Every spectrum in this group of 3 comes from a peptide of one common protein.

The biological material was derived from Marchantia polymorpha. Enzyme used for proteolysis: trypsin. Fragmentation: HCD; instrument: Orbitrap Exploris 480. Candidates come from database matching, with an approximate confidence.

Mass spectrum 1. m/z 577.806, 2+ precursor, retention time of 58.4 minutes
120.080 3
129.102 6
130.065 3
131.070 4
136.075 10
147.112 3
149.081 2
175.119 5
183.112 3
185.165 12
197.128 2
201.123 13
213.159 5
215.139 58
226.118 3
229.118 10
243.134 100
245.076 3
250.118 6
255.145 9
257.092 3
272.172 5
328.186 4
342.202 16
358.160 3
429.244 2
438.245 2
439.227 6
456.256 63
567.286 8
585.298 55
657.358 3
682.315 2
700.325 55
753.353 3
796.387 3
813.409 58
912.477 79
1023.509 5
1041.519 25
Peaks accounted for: 175.119 -> y1, 185.165 -> int(VL-28), 201.123 -> int(EV-28), 213.159 -> int(VL), 215.139 -> a2, 229.118 -> int(EV), 243.134 -> b2, 245.076 -> int(DE), 255.145 -> y2-17, 272.172 -> y2, 328.186 -> int(VLD), 342.202 -> b3, 358.160 -> int(LDE), 438.245 -> y4-18, 439.227 -> y4-17, 456.256 -> y4, 567.286 -> y5-18, 585.298 -> y5, 682.315 -> y6-18, 700.325 -> y6, 796.387 -> y7-17, 813.409 -> y7, 912.477 -> y8, 1023.509 -> y9-18, 1041.519 -> y9
Top hit: IEVLDEPSPR
ID confidence: 0.99

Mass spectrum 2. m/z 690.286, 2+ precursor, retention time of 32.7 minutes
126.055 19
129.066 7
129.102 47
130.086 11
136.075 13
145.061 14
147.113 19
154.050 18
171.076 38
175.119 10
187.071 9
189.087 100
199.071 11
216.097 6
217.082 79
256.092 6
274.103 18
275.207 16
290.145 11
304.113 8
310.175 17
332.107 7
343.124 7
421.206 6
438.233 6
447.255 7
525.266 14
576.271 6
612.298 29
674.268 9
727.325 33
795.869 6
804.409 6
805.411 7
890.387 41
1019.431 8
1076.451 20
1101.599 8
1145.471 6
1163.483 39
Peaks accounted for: 129.102 -> y1-18, 130.086 -> y1-17, 136.075 -> Imm-Y, 145.061 -> int(SG), 147.113 -> y1, 187.071 -> int(GE), 189.087 -> a2, 199.071 -> b2-18, 216.097 -> int(SQ), 217.082 -> b2, 256.092 -> int(ESG-18), 274.103 -> int(ESG), 304.113 -> b3, 310.175 -> y2, 343.124 -> b4-18, 421.206 -> y3-17, 438.233 -> y3, 525.266 -> y4, 612.298 -> y5, 727.325 -> y6, 890.387 -> y7, 1019.431 -> y8, 1076.451 -> y9, 1145.471 -> y10-18, 1163.483 -> y10
Top hit: SESGEYDSSQYK
ID confidence: 0.90

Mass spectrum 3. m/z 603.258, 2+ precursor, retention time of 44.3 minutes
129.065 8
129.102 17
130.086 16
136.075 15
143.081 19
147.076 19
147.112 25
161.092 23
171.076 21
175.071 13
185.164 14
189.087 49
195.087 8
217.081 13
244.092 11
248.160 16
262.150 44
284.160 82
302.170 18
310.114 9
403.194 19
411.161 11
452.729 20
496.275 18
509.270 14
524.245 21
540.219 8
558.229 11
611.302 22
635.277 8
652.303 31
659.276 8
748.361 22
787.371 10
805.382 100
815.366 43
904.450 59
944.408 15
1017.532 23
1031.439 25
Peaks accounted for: 136.075 -> Imm-Y, 147.076 -> a2, 175.071 -> b2, 244.092 -> b3-18, 262.150 -> y2, 524.245 -> y4, 635.277 -> y5-17, 652.303 -> y5, 815.366 -> y6, 944.408 -> y7, 1031.439 -> y8
Top hit: SSSEYQFDSR
ID confidence: 0.99

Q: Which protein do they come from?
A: non-specific serine/threonine protein kinase (AXG93_4170s1090, A0A176VL24).

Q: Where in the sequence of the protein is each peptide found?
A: SESGEYDSSQYK (496-507), SSSEYQFDSR (542-551), IEVLDEPSPR (596-605).

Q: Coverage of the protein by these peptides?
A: The peptides cover 32 of the 725 residues, i.e. 4%.